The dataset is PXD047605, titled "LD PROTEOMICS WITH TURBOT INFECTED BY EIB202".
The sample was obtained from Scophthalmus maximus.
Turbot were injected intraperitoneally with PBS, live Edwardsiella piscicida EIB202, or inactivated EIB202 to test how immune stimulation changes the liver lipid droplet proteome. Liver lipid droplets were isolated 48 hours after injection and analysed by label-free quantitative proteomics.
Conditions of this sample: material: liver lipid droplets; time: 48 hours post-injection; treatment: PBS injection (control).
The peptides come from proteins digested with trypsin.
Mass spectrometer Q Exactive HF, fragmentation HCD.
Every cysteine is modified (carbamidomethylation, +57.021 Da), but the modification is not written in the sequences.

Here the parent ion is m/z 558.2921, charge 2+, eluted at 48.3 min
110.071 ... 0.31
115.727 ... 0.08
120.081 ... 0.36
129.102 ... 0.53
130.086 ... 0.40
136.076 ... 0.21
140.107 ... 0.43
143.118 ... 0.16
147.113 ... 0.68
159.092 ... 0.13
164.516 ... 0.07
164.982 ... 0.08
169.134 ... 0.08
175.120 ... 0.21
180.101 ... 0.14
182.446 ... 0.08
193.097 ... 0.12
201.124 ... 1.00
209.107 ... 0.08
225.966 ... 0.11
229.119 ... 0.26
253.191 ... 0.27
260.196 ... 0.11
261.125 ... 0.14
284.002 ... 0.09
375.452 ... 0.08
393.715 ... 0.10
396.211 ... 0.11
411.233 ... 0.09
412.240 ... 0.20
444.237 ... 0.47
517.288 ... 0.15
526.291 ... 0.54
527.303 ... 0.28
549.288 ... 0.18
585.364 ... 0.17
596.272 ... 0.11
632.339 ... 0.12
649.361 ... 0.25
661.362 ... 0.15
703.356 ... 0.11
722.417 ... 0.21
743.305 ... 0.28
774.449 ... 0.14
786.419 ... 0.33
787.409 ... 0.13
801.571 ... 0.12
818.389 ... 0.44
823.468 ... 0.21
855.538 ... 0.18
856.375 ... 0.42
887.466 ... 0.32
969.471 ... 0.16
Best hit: DLTHEM[Oxidation]LLK (very strong, 99%)
Error: +0.4 ppm
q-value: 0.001
Termini: one end was not made by the enzyme
Order taken from the database: D1-L2
Explained peaks: Imm-H (110.071), y1-H2O (129.102), y1-NH3 (130.086), y1 (147.113), a2 (201.124), b2 (229.119), y2 (260.196), internal-M[Oxidation]L (261.125), y6^2+ (393.715), y7-CH4SO^2+ (412.240), y7^2+ (444.237), precursor-CH4SO^2+ (526.291), precursor-H2O^2+ (549.288), y5-CH4SO (585.364), b5 (596.272), y5-NH3 (632.339), y5 (649.361), y6-CH4SO (722.417), b6 (743.305), y6 (786.419), y7-CH4SO (823.468), y7 (887.466), b8 (969.471)